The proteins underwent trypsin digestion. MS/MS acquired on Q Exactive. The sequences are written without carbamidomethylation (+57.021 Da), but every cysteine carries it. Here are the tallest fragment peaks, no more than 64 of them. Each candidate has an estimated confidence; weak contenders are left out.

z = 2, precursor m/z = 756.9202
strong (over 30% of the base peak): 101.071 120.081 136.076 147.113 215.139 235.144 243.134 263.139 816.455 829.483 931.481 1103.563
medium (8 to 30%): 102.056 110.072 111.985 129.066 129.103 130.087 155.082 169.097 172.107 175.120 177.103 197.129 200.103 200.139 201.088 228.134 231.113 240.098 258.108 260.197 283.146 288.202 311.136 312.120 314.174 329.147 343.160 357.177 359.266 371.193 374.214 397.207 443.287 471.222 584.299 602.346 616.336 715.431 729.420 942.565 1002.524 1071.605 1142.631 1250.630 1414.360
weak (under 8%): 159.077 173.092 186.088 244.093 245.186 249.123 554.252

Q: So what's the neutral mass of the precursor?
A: By the relation M = (m/z − 1.00728) × 2, M is 1511.826 Da.

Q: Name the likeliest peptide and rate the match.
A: LEQAELNLNEVLK
P(correct): 0.99

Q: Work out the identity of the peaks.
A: 215.139 a2, 101.071 Q immonium, 829.483 y7, 243.134 b2, 147.113 y1, 311.136 int. EQA-H2O, 129.103 y1-H2O, 102.056 E immonium, 602.346 y5, 371.193 b3, 1142.631 y10, 942.565 y8, 260.197 y2, 1071.605 y9, 314.174 int. AEL, 329.147 int. EQA, 343.160 int. NEV, 357.177 int. ELN, 130.087 y1-NH3, 715.431 y6, 471.222 int. NLNE, 359.266 y3, 554.252 b5-NH3
Probably co-isolated: VYFTADSLIEAQR (2+), giving 175.120 y1, 263.139 b2, 374.214 y3, 816.455 y7, 931.481 y8, 1002.524 y9, 1103.563 y10, 1250.630 y11